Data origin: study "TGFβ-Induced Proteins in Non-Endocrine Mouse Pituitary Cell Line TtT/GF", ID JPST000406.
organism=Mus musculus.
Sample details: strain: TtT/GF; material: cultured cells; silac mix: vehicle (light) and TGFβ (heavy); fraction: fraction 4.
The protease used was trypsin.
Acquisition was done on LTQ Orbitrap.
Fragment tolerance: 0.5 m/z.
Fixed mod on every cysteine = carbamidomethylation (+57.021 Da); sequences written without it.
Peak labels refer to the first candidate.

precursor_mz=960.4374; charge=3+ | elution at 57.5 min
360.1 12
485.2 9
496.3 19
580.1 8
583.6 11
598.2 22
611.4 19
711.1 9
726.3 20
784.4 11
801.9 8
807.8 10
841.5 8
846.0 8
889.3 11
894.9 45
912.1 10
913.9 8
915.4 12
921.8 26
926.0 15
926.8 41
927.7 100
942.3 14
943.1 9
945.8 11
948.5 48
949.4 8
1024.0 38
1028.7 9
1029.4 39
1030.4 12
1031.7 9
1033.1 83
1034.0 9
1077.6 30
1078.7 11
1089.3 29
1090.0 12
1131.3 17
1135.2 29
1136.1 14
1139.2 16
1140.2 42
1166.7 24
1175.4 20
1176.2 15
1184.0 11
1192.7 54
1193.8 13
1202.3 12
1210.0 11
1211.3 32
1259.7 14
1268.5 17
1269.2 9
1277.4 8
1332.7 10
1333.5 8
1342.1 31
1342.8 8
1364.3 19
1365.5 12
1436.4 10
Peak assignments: 496.3 = y5 | 611.4 = y6 | 726.3 = y7 | 841.5 = y8 | 1029.4 = y10 | 913.9 = y18(2+) | 1033.1 = y20(2+) | 1140.2 = y22(2+) | 1175.4 = y23(2+) | 1211.3 = y24(2+) | 1268.5 = y25(2+) | 846.0 = y25(3+) | 1342.1 = y26(2+) | 927.7 = y27(3+) | 926.0 = b18(2+) | 1077.6 = b21(2+) | 1135.2 = b22(2+) | 1192.7 = b23(2+) | 1364.3 = b27(2+) | 1024.0 = y20-H2O(2+) | 1259.7 = y25-H2O(2+) | 784.4 = y15(2+) or b16-H2O(2+) | 1166.7 = y23-H2O(2+) or y11 | 1030.4 = y10 M+1
Peptide call: VPFDAATLHTSTAMAAQHGMDDDGTGQK(+6)
P(correct): 99%
Competing matches: none
Precursor error: -1.9 ppm | Intensity explained: 54% | Bond coverage: 14 of 27 | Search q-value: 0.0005 | Source protein: Gelsolin (Gsn, P13020) | Location: 418-445 | Organism: Mus musculus